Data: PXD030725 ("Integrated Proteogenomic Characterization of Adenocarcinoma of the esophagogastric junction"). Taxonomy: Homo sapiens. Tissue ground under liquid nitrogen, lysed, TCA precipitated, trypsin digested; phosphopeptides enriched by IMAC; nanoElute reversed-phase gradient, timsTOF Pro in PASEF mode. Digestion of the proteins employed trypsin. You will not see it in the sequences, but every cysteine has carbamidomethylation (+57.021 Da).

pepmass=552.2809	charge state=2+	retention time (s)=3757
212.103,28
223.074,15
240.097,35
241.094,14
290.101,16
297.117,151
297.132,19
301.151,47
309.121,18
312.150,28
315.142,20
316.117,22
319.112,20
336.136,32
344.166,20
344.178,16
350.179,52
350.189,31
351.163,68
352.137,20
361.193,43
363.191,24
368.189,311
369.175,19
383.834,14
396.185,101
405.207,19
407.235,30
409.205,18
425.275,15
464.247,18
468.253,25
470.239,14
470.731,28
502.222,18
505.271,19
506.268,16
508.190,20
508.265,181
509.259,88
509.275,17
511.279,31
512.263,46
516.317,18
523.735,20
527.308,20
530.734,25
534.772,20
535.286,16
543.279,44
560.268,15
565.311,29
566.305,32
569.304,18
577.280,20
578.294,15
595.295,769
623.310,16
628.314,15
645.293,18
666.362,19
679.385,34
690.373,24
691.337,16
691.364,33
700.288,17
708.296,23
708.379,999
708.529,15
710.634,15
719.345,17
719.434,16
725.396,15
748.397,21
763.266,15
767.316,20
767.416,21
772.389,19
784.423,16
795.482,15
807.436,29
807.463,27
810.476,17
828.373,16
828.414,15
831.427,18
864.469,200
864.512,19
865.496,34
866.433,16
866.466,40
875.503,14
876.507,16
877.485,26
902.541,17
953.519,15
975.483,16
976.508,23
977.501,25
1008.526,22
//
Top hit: [-18.0106]-EQGVLSFWR - more likely than not
Neutral mass: 1102.547 Da
Fragment matches: 212.103 a2 | 223.074 b2-NH3 | 240.097 b2 | 297.117 b3 | 361.193 y2 | 368.189 a4 | 396.185 b4 | 508.265 y3 | 509.275 b5 | 543.279 precursor-H2O^2 | 577.280 y4-H2O | 578.294 b6-H2O | 595.295 y4 | 690.373 y5-H2O | 708.379 y5 | 864.469 y7